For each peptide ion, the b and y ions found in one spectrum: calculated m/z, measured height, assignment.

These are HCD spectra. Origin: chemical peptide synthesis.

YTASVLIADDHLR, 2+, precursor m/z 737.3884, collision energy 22
952.521(100.0%) <y8+>
726.353(66.7%) <y6+>
839.437(66.7%) <y7+>
605.333(33.3%) <y11++>
655.316(33.3%) <y5+>

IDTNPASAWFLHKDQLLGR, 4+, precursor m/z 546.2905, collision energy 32
580.318(100.0%) <y15+++>
785.928(95.6%) <y13++>
869.973(87.9%) <y15++>
229.118(56.1%) <b2+>
483.778(48.3%) <y8++>
613.854(43.9%) <y10++>
706.893(41.7%) <y11++>
821.447(39.6%) <y14++>
540.320(30.8%) <y9++>
444.209(29.7%) <b4+>
701.394(28.6%) <y6+>
829.489(28.6%) <y7+>
742.412(26.4%) <y12++>
586.367(23.1%) <y5+>
966.548(23.1%) <y8+>
345.224(14.3%) <y3+>
232.140(12.1%) <y2+>
415.248(9.9%) <y7++>
330.166(8.8%) <b3+>
458.309(8.8%) <y4+>
1079.632(8.8%) <y9+>
175.119(6.6%) <y1+>
618.332(6.6%) <y16+++>
471.598(5.5%) <y11+++>
926.995(5.5%) <y16++>
1226.700(5.5%) <y10+>
613.313(4.4%) <b16+++>
409.572(3.3%) <y10+++>
547.967(3.3%) <y14+++>
322.854(2.2%) <y8+++>
495.277(2.2%) <y12+++>
690.357(2.2%) <y18+++>
770.368(2.2%) <b8+>
670.014(1.1%) <b18+++>

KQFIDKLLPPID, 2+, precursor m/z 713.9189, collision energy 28
441.234(100.0%) <y4+>
986.603(30.0%) <b8+>
647.400(18.0%) <b11++>
344.182(12.0%) <y3+>
590.858(8.0%) <b10++>
542.332(5.0%) <b9++>
873.519(4.0%) <b7+>
257.161(3.0%) <b2+>
554.318(3.0%) <y5+>
1083.656(3.0%) <b9+>
1170.677(3.0%) <y10+>
404.229(2.0%) <b3+>
517.313(2.0%) <b4+>
632.340(2.0%) <b5+>
760.435(2.0%) <b6+>
910.524(2.0%) <y8+>
1023.608(2.0%) <y9+>
795.497(1.0%) <y7+>

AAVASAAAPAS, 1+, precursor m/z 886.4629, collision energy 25
542.293(100.0%) <b7+>
613.330(89.0%) <b8+>
471.256(31.0%) <b6+>
274.140(23.0%) <y3+>
345.177(15.0%) <y4+>
313.187(10.0%) <b4+>
400.219(9.0%) <b5+>
242.150(4.0%) <b3+>
574.283(3.0%) <y7+>
710.383(3.0%) <b9+>
781.420(3.0%) <b10+>
416.214(2.0%) <y5+>
487.251(2.0%) <y6+>
645.320(2.0%) <y8+>